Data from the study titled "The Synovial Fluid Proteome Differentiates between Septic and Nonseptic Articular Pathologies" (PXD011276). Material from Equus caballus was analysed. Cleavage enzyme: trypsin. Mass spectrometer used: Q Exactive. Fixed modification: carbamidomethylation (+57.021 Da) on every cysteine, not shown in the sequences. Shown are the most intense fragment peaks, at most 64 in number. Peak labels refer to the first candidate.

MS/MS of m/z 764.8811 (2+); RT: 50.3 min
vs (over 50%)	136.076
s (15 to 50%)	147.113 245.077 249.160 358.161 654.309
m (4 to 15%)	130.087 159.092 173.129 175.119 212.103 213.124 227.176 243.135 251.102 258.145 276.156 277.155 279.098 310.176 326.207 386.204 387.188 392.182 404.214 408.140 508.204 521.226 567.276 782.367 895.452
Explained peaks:
y1 147.113
y2 276.156
y3 404.214
y4 567.276
y5 654.309
y6 782.367
y7 895.452
b2 277.155
b3 392.182
b4 521.226
y1-NH3 130.087
y2-H2O 258.145
y3-H2O 386.204
y3-NH3 387.188
a2 249.160
internal LL 227.176
internal EL 243.135
internal DE 245.077
internal SY 251.102
internal YD 279.098
internal DEL 358.161
internal YDE 408.140
internal SYQE 508.204
imm(Y) 136.076
Candidate peptides:
* LYDELLQSYQEK	0.99
Theoretical neutral mass: 1527.7457 Da
Mass error: +1.3 ppm
Bond coverage: 10 of 11
Source protein: Clusterin (CLU, Q29482)
Residues: 340-351
Protein's organism: Equus caballus
Precursor neutral mass: 1527.748 Da
Order taken from the database: L1-Y2